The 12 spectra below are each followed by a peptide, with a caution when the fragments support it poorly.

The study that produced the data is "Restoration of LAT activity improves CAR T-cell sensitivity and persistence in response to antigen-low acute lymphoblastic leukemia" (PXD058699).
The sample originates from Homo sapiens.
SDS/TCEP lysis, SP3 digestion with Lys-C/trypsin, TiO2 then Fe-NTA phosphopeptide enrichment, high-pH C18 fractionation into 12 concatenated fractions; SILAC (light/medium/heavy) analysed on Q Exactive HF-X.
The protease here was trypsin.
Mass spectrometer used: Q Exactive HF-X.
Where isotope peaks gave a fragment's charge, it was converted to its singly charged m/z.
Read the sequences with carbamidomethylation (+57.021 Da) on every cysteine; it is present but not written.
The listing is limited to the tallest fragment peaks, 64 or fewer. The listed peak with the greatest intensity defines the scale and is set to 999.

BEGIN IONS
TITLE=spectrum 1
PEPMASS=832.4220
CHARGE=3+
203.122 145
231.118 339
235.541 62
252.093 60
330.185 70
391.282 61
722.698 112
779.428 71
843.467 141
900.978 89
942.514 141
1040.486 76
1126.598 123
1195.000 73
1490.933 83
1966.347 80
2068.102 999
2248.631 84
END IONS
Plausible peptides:
* MVVPGLDGAQIPR(+6)DPS(ph)QQELPR(+6) [high, 90%]
Modified residues: a heavy SILAC label on R13, phosphorylation on S16 and a heavy SILAC label on R22
Formula: C91[13C]12H172N31O36PS
Protein: Fatty acid synthase (FASN, P49327)
Measured neutral mass: 2494.244 Da
Ions assigned: a2 = 203.122; b2 = 231.118; b3 = 330.185; y3 = 391.282; y19(3+) = 722.698; y13-H3PO4(2+) = 779.428; y15-H3PO4(2+) = 843.467; y16-H3PO4(2+) = 900.978; y8-H3PO4 = 942.514; y8 = 1040.486; y19-H3PO4 = 2068.102

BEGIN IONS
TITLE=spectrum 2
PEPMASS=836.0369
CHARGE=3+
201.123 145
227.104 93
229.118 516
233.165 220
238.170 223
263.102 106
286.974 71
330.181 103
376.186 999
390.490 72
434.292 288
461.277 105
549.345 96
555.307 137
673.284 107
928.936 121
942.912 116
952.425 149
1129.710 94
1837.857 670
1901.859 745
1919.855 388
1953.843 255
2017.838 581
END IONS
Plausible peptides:
* LDFLPEM(ox)MVDHCSLNSS(ph)PVSK(+4) [low, 55%]
* LDFLPEM(ox)MVDHCSLNS(ph)SPVSK(+4) [very low, 15%]
* LDFLPEMM(ox)VDHCS(ph)LNSSPVSK(+4) [very low, 10%]
* LDFLPEM(ox)MVDHCS(ph)LNSSPVSK(+4) [very low, 10%]
Protein: Isoform 4 of CUGBP Elav-like family member 1 (CELF1, Q92879-4)
Measured neutral mass: 2505.089 Da
Ions assigned for the first candidate: a2 = 201.123; internal PE = 227.104; b2 = 229.118; y2 = 238.170; internal DF = 263.102; b3 = 376.186; y4 = 434.292; y17-H3PO4 = 1919.855; y17-CH4SO = 1953.843; y17 = 2017.838

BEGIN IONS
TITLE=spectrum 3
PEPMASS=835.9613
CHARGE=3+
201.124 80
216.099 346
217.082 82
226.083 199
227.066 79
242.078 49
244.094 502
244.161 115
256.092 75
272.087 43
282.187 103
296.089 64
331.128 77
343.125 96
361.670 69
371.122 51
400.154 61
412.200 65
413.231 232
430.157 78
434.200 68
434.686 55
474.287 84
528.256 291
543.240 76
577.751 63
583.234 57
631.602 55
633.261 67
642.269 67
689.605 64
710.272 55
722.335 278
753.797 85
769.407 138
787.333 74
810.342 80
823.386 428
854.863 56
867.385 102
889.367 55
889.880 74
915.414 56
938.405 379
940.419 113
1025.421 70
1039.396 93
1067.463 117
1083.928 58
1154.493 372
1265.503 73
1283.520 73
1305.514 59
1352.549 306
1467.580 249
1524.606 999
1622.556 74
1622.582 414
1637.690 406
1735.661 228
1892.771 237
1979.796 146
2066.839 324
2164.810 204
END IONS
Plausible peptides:
* NESS(ph)DSALGDS(ph)ESEDTGHDMTR(+6) [moderate, 65%]
* NESSDS(ph)ALGDS(ph)ESEDTGHDMTR(+6) [very low, 30%]
Protein: Folliculin-interacting protein 1 (FNIP1, Q8TF40)
Measured neutral mass: 2504.862 Da
Ions assigned for the first candidate: a2 = 216.099; internal ES = 217.082; b2-H2O = 226.083; b2-NH3 = 227.066; b2 = 244.094; y2 = 282.187; b3 = 331.128; y6(2+) = 361.670; b4-H3PO4 = 400.154; y7(2+) = 412.200; y3 = 413.231; y4 = 528.256; y10(2+) = 577.751; y11-H2O(2+) = 633.261; y11(2+) = 642.269; y6 = 722.335; y7 = 823.386; y16-H3PO4(2+) = 854.863; y8 = 938.405; y19-H3PO4(2+) = 1039.396; y9 = 1067.463; y10 = 1154.493; y11-H2O = 1265.503; y11 = 1283.520; y12-H3PO4 = 1352.549; y13-H3PO4 = 1467.580; y14-H3PO4 = 1524.606; y14 = 1622.582; y15-H3PO4 = 1637.690; y15 = 1735.661; y20-H3PO4 = 2164.810

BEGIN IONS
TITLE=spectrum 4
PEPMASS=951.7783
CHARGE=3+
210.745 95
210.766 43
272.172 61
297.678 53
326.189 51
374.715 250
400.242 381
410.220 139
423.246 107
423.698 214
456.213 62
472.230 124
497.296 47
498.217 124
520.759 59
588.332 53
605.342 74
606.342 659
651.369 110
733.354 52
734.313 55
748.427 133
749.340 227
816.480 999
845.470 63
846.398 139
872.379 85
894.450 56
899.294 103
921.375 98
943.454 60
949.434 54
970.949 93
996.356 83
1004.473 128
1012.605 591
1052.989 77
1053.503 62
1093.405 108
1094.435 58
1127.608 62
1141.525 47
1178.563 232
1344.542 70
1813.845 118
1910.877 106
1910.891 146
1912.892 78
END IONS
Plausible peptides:
* GPR(+6)T(ph)PPGPPPPDDDEDDPVPLPVSGDK(+4) [high, 90%]
Modified residues: a heavy SILAC label on R3, phosphorylation on T4 and a SILAC label on K27
Formula: C114[13C]6H180[2H]4N31O47P
Protein: Protein virilizer homolog (VIRMA, Q69YN4)
Measured neutral mass: 2852.313 Da
Ions assigned: b6-H3PO4(2+) = 297.678; b7-H3PO4(2+) = 326.189; b8-H3PO4(2+) = 374.715; b4-H3PO4 = 400.242; y4 = 410.220; b9-H3PO4(2+) = 423.246; b8(2+) = 423.698; internal PVSGD = 456.213; b9(2+) = 472.230; b5-H3PO4 = 497.296; b4 = 498.217; b10(2+) = 520.759; y6-H2O = 588.332; y6 = 606.342; b7-H3PO4 = 651.369; b8-H3PO4 = 748.427; b7 = 749.340; y8 = 816.480; b9-H3PO4 = 845.470; b8 = 846.398; b17-H3PO4(2+) = 872.379; b17(2+) = 921.375; b9 = 943.454; y19(2+) = 1004.473; y10 = 1012.605; y20(2+) = 1052.989; y11 = 1127.608; y23(2+) = 1178.563; y17 = 1813.845; y18 = 1910.877

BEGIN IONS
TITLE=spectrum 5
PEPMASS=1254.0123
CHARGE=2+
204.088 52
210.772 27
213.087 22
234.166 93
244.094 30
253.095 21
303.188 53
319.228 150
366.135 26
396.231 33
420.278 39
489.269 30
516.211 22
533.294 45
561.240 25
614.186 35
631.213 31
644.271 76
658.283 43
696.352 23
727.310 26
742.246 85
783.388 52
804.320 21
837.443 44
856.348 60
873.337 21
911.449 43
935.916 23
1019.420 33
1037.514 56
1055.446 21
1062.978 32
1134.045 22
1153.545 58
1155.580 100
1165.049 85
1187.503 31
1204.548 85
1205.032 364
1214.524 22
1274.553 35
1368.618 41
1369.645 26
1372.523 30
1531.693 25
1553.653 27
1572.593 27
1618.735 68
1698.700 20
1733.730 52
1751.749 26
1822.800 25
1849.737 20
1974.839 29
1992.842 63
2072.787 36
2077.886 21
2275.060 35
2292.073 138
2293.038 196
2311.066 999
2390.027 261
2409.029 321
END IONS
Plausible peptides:
* R(+6)AS(ph)WAS(ph)ENGETDAEGTQMTPAK(+4) [moderate, 70%]
* R(+6)AS(ph)WASENGET(ph)DAEGTQMTPAK(+4) [very low, 20%]
Protein: General transcription factor 3C polypeptide 1 (GTF3C1, Q12789)
Measured neutral mass: 2506.010 Da
Ions assigned for the first candidate: b2 = 234.166; b3-H3PO4 = 303.188; y3 = 319.228; y4 = 420.278; b4-H3PO4 = 489.269; b5 = 658.283; b6-H3PO4 = 727.310; y8 = 837.443; b7-H3PO4 = 856.348; y10 = 1037.514; p-H3PO4(2+) = 1205.032; b12-H3PO4 = 1372.523; b14-H3PO4 = 1572.593; y17-H3PO4 = 1751.749; y18-H3PO4 = 1822.800; y17 = 1849.737

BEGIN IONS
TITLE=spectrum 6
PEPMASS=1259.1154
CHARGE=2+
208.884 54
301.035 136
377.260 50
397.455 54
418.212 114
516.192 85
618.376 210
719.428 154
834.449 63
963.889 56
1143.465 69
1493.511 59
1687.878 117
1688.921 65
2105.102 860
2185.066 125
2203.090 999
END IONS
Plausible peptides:
* GWAPPGPS(ph)PSSGALDLLDTPAGLEK(+4) [low, 45%]
* GWAPPGPSPSS(ph)GALDLLDTPAGLEK(+4) [very low, 5%]
* GWAPPGPSPS(ph)SGALDLLDTPAGLEK(+4) [very low, 5%]
* something unlisted [low, 45%]
Measured neutral mass: 2516.216 Da
Ions assigned for the first candidate: y6 = 618.376; y7 = 719.428; y8 = 834.449; y17 = 1687.878; y22-H3PO4 = 2105.102; y22-H2O = 2185.066; y22 = 2203.090

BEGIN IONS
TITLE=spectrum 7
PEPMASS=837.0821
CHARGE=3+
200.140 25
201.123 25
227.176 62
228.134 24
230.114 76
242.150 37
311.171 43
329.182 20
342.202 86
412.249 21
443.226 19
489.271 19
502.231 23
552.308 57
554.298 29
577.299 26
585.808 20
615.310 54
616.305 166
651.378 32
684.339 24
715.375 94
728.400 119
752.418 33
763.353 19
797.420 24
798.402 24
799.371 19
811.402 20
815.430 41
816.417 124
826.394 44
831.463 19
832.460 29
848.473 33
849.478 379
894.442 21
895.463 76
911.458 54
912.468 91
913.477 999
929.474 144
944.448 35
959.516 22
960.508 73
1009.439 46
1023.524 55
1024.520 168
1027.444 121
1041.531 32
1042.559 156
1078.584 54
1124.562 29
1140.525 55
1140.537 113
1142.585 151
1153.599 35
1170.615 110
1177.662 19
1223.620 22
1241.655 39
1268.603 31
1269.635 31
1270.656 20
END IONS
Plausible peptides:
* LLDFGS(ph)LSNLQVTQPTVGM(ox)NFK(+4) [high, 95%]
* LLDFGSLS(ph)NLQVTQPTVGM(ox)NFK(+4) [very low, 5%]
Modified residues: phosphorylation on S6, oxidation on M19 and a SILAC label on K22
Formula: C108H170[2H]4N27O37PS
Protein: Small ribosomal subunit protein eS17 (RPS17, P08708)
Measured neutral mass: 2508.224 Da
Ions assigned for the first candidate: internal NL-CO = 200.140; internal LS = 201.123; b2 = 227.176; internal NL = 228.134; internal TQ = 230.114; internal LQ = 242.150; internal QVT-H2O = 311.171; internal QVT = 329.182; b3 = 342.202; y3 = 412.249; internal SNLQ = 443.226; b4 = 489.271; internal PTVGM(ox) = 502.231; y5-CH4SO = 552.308; b6-H3PO4 = 615.310; y5 = 616.305; y6-CH4SO = 651.378; y6 = 715.375; b7-H3PO4 = 728.400; y7-H2O = 798.402; b8-H3PO4 = 815.430; y7 = 816.417; y8-CH4SO = 849.478; y8-H2O = 895.463; y8 = 913.477; b9-H3PO4 = 929.474; b9-H2O = 1009.439; y9-H2O = 1023.524; y9-NH3 = 1024.520; b9 = 1027.444; y9 = 1041.531; b10-H3PO4 = 1042.559; y10-CH4SO = 1078.584; y10-H2O = 1124.562; b10 = 1140.537; y10 = 1142.585; b11-H3PO4 = 1170.615; y11 = 1241.655; b11 = 1268.603

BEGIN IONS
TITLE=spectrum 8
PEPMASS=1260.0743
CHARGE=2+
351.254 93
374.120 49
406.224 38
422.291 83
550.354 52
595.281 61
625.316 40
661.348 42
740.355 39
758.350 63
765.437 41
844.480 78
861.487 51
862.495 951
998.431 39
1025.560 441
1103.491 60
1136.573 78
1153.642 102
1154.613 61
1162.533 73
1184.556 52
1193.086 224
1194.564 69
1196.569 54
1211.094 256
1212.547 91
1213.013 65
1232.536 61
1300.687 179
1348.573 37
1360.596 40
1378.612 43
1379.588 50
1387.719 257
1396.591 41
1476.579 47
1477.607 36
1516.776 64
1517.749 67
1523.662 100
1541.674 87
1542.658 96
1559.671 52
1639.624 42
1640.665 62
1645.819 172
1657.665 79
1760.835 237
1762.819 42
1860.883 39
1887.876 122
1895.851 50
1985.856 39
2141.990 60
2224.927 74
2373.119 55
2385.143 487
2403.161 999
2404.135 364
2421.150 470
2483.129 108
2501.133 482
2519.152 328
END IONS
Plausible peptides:
* EK(+4)GSS(ph)SVDEESFQYPSQQATVK(+4) [low, 50%]
* EK(+4)GSSS(ph)VDEESFQYPSQQATVK(+4) [low, 45%]
* EK(+4)GS(ph)SSVDEESFQYPSQQATVK(+4) [very low, 5%]
Protein: HMG domain-containing protein 4 (HMGXB4, Q9UGU5)
Measured neutral mass: 2518.134 Da
Ions assigned for the first candidate: y3 = 351.254; internal DEE = 374.120; b4 = 406.224; y4 = 422.291; y5 = 550.354; b7-H3PO4 = 661.348; y7 = 765.437; y8-H2O = 844.480; y8 = 862.495; y9 = 1025.560; p-H3PO4(2+) = 1211.094; y11 = 1300.687; y12 = 1387.719; b13-H2O = 1476.579; y13 = 1516.776; b14-H3PO4 = 1559.671; y14 = 1645.819; b14 = 1657.665; y15 = 1760.835; p = 2519.152

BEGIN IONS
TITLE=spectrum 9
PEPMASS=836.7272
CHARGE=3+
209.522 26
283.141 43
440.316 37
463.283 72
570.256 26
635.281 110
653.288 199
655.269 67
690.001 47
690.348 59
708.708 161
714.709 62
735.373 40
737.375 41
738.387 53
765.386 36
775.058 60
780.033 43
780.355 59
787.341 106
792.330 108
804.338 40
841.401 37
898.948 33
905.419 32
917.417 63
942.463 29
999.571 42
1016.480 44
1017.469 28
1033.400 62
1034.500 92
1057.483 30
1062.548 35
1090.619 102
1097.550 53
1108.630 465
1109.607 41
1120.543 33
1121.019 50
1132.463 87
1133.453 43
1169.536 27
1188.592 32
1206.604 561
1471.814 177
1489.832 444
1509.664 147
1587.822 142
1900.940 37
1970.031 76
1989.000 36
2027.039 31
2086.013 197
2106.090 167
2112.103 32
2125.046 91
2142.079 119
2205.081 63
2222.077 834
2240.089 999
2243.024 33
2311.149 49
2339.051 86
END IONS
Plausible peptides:
* VAPGPS(ph)SGSTPGQVPGSSALSS(ph)PR(+6)R(+6) [very low, 30%]
* VAPGPSS(ph)GSTPGQVPGSSALSS(ph)PR(+6)R(+6) [very low, 15%]
* VAPGPS(ph)SGSTPGQVPGSSALS(ph)SPR(+6)R(+6) [very low, 5%]
* VAPGPSSGST(ph)PGQVPGSSALSS(ph)PR(+6)R(+6) [very low, 5%]
* something unlisted [low, 45%]
Measured neutral mass: 2507.160 Da
Ions assigned for the first candidate: internal PGQ = 283.141; y3 = 440.316; y14-NH3(2+) = 737.375; y23(3+) = 780.033; y9-H2O = 1034.500; y11-H3PO4 = 1108.630; y23-H3PO4(2+) = 1120.543; y22(2+) = 1121.019; y23(2+) = 1169.536; y11-H2O = 1188.592; y11 = 1206.604; y15-H3PO4 = 1489.832; y15 = 1587.822; y20-H3PO4 = 1989.000; y21-H3PO4 = 2086.013; y23-H3PO4 = 2240.089; y24-H3PO4 = 2311.149

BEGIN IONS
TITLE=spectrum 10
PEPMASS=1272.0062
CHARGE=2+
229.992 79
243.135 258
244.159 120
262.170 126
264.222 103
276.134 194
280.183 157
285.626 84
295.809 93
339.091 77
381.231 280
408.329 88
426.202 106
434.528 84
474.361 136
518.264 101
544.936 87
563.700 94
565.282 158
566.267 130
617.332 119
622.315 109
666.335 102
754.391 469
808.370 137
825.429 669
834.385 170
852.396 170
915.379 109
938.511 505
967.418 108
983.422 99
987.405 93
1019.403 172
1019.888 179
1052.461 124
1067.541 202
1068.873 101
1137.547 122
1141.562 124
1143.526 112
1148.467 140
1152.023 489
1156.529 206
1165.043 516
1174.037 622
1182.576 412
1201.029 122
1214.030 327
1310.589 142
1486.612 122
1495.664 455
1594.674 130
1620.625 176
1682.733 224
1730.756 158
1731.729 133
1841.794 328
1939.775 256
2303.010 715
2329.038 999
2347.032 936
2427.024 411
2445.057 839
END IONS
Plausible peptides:
* IEFQVHALEDES(ph)DGETS(ph)DTEK(+4) [high, 85%]
* IEFQVHALEDES(ph)DGET(ph)SDTEK(+4) [very low, 15%]
Modified residues: phosphorylation on S12, phosphorylation on S17 and a SILAC label on K21
Formula: C99H149[2H]4N25O49P2
Protein: Zinc finger protein 106 (ZNF106, Q9H2Y7)
Measured neutral mass: 2541.998 Da
Ions assigned for the first candidate: b2 = 243.135; y2-H2O = 262.170; y2 = 280.183; y3 = 381.231; b4 = 518.264; y5-H3PO4 = 565.282; b5 = 617.332; b6 = 754.391; b7 = 825.429; y8-H3PO4 = 852.396; b8 = 938.511; y9-H3PO4 = 967.418; b10 = 1182.576; b13-H3PO4 = 1495.664; y14-H3PO4 = 1620.625

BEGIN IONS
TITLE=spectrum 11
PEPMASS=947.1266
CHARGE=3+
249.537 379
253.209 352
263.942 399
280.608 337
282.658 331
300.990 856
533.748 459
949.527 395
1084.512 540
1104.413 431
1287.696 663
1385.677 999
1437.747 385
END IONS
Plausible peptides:
* QEGPATQVDSAVGTLPATS(ph)PQSTSVQAK(+4) [low, 50%]
* QEGPATQVDSAVGTLPAT(ph)SPQSTSVQAK(+4) [very low, 5%]
* something unlisted [low, 45%]
Measured neutral mass: 2838.358 Da
Ions assigned for the first candidate: y9 = 949.527; b11 = 1084.512; y13-H3PO4 = 1287.696; y13 = 1385.677

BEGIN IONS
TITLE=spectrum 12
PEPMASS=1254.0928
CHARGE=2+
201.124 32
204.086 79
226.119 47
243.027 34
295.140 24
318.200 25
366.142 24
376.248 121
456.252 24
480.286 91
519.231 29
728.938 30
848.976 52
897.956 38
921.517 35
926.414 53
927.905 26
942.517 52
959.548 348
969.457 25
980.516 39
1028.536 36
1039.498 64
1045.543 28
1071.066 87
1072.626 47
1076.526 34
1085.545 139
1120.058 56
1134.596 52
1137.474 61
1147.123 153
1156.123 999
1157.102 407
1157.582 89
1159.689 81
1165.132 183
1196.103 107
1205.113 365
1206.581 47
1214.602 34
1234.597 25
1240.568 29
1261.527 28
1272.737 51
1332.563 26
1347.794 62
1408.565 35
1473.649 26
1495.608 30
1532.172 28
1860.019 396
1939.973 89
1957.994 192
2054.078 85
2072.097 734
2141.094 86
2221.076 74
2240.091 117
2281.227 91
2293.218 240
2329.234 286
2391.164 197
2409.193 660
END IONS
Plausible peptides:
* LGS(ph)PDYGNS(ph)ALLSLPGYR(+6)PTTR(+6) [high, 85%]
* something unlisted [very low, 15%]
Modified residues: phosphorylation on S3, phosphorylation on S9, a heavy SILAC label on R18 and a heavy SILAC label on R22
Formula: C91[13C]12H165N29O39P2
Protein: Nuclear mitotic apparatus protein 1 (NUMA1, Q14980)
Measured neutral mass: 2506.171 Da
Ions assigned: y4 = 480.286; y13(2+) = 728.938; y16-H3PO4(2+) = 848.976; y16(2+) = 897.956; y8-NH3 = 942.517; y8 = 959.548; y9 = 1072.626; y19-H2O(2+) = 1076.526; y19(2+) = 1085.545; y20-H3PO4(2+) = 1120.058; b11-H3PO4 = 1137.474; p-H3PO4(2+) = 1205.113; y11 = 1272.737; y17-H3PO4 = 1860.019; y17-H2O = 1939.973; y17 = 1957.994; y19-H3PO4 = 2072.097